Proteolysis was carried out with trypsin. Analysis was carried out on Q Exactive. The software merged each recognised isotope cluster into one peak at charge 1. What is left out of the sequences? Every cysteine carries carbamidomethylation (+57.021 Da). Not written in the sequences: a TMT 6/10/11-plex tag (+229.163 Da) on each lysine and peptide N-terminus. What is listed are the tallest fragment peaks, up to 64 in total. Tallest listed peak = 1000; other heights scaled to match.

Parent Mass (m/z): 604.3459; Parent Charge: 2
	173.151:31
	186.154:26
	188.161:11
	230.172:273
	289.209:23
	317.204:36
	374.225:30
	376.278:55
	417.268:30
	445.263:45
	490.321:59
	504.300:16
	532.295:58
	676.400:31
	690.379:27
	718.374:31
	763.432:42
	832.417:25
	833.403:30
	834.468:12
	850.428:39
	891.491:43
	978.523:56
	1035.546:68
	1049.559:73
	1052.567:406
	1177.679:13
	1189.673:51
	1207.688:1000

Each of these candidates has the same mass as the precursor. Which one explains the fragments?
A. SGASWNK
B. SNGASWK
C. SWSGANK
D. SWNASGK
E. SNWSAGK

Answer A: SGASWNK. Matched b and y ions by option: 12 for A, 4 for B, 6 for C, 4 for D and 4 for E.

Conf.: 99%
Fragment matches: 230.172: whole tag, 289.209: a1, 317.204: b1, 374.225: b2, 376.278: y1, 417.268: a3, 445.263: b3, 490.321: y2, 504.300: a4, 532.295: b4, 676.400: y3, 690.379: a5, 718.374: b5, 763.432: y4, 832.417: b6, 834.468: y5, 891.491: y6, 1207.688: prec